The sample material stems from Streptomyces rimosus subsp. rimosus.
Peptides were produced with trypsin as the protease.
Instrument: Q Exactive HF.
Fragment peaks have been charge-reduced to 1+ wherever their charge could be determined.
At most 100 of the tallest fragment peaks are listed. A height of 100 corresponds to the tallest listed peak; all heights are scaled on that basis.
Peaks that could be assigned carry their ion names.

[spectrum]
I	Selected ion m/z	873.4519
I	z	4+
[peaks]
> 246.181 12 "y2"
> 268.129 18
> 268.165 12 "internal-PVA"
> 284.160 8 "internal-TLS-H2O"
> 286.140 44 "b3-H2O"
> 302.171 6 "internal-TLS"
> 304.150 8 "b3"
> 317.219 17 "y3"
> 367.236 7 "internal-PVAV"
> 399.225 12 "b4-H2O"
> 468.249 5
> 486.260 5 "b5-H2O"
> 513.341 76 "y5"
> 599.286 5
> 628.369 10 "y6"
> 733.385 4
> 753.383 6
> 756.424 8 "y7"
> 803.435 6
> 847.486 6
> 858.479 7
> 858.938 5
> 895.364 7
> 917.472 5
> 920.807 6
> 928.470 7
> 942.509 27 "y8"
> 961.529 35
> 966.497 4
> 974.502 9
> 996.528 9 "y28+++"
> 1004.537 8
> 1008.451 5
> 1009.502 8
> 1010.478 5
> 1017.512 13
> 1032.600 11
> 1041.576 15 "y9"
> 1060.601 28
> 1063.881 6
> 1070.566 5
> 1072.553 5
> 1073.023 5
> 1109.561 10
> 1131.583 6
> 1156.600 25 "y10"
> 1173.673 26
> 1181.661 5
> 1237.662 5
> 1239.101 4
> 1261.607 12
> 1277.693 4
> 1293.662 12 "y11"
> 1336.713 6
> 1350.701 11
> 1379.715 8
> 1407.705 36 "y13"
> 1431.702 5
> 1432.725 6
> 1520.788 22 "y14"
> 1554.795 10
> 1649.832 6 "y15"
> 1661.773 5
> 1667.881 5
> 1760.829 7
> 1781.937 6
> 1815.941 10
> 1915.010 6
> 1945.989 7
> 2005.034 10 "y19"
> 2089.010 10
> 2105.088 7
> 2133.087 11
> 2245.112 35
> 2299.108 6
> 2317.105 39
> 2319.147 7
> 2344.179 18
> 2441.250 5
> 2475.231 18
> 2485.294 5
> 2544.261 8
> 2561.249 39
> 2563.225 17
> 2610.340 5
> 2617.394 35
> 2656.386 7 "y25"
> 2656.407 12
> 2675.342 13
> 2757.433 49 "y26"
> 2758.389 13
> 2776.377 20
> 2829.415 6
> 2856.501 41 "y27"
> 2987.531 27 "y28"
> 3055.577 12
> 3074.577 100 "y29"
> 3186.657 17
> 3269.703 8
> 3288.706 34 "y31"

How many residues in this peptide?
33 residues long.

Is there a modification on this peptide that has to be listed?
No, there is none to report.

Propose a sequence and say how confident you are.
TTTLSMVTGLLRPDAGQVEIGGHDVWQDPVAVK
Estimated confidence: 99%
Also possible: -

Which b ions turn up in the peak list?
b3.

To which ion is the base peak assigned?
The peak at m/z 3074.577 is y29: the last 29 residues (SMVTGLLRPDAGQVEIGGHDVWQDPVAVK), charge 1+.